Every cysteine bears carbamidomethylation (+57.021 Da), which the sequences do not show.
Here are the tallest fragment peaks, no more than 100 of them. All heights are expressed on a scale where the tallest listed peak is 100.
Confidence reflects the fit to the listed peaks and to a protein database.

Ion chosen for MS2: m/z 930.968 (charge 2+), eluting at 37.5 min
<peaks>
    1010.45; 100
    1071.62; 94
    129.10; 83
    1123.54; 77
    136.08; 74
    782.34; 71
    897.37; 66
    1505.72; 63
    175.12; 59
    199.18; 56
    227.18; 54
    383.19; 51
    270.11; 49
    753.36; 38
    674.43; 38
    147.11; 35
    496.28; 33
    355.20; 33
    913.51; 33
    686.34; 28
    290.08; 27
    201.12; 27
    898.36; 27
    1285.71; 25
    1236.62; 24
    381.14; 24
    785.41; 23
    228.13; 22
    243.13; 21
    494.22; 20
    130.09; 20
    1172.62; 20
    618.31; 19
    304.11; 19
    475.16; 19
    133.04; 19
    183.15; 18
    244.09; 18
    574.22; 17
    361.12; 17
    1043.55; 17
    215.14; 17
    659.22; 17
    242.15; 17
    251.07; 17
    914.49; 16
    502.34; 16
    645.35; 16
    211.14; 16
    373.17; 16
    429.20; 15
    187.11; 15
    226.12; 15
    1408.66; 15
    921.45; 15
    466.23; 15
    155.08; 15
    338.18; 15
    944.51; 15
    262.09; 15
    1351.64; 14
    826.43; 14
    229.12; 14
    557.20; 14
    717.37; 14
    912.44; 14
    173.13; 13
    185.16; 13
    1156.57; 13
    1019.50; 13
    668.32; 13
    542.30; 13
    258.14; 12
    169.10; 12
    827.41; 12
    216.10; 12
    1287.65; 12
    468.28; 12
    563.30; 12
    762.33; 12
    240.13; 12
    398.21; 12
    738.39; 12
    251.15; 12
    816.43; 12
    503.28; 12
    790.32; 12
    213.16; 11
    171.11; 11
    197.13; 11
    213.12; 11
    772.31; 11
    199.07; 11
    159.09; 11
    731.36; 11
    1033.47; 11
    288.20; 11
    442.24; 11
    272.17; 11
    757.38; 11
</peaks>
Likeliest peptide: LLEPGDIIIDGGNSEYR (confidence 99%)
Measured neutral mass: 1859.921 Da
Specificity: one end was not made by the enzyme
Stretches of unproven order: G11-E15
Peak assignments:
ion	m/z
y1	175.12
y2	338.18
y7	782.34
y8	897.37
y9	1010.45
y10	1123.54
y11	1236.62
y12	1351.64
y13	1408.66
y14	1505.72
y14^2+	753.36
b2	227.18
a2	199.18
int(PGD)	270.11
int(PGDI)	383.19
int(PGDII)	496.28
Imm-Y	136.08

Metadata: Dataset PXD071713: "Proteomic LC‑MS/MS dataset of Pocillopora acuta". The sample is from Pocillopora acuta. Conditions of this sample: material: whole larvae (pool of 10); time: stage 4 settler. Protease for the digest: trypsin. Fragmentation: HCD; instrument: Q Exactive HF.